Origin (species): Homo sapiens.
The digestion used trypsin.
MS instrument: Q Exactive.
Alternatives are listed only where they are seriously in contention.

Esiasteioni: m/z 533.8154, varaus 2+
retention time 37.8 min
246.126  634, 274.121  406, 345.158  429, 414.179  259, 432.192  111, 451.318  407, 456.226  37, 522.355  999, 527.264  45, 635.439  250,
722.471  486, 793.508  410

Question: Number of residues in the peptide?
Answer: Length: 7 residues.

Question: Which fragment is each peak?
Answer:
246.126 a2
274.121 b2
345.158 b3
414.179 b4-H2O
432.192 b4
451.318 y1
522.355 y2
527.264 b5-H2O
635.439 y3
722.471 y4
793.508 y5

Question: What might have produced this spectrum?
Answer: C(cam)LASIAK(tmtpro) - 0.99

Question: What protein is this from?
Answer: Serotransferrin (TF, Q29443, Bos taurus), residues 663 to 669.